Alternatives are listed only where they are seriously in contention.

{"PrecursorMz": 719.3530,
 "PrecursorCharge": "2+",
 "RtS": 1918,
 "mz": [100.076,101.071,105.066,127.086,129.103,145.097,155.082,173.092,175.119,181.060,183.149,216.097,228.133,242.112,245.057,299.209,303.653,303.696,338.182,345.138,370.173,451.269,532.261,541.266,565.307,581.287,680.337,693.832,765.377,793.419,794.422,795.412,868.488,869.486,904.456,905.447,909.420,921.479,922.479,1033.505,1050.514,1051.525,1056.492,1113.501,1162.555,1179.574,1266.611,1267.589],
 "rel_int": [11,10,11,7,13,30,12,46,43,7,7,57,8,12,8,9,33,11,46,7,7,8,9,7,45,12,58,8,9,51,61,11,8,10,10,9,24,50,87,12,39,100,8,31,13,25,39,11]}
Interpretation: ATSQEQLDNIYR [99%]
Formula: C60H96N18O23 | Calculated monoisotopic mass: 1436.6896 Da | Backbone bonds with an ion: 9 of 11
Interpreted peaks:
y1: 175.119
y2: 338.182
y3: 451.269
y4: 565.307
y5: 680.337
y6: 793.419
y7: 921.479
y8: 1050.514
b2: 173.092
y7-NH3: 904.456
b2-H2O: 155.082
b3-H2O: 242.112
b4-H2O: 370.173
a2: 145.097
int. SQ: 216.097
int. NI: 228.133
int. SQE: 345.138
immonium Q: 101.071

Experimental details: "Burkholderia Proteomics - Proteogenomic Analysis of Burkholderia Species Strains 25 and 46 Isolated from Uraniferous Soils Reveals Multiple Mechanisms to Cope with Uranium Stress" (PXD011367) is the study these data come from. The sample derives from Burkholderia sp. H5.7(2011). Two Burkholderia strains isolated from uranium-contaminated soil were grown in microcosms with or without uranyl nitrate to study how they cope with uranium stress. Cell proteomes from treated and untreated cultures at day 1, the time of maximum uranium depletion, were compared by label-free shotgun proteomics alongside genome sequencing. Sample details: strain: SRS-46; genome: SAMN08567954; material: cells; treatment: untreated (no uranium); dose: 0 µM uranium; time: 1 day; medium: 4 M medium with 0.04% yeast extract. The protein sample was treated with trypsin for digestion. The spectra were recorded on Q Exactive.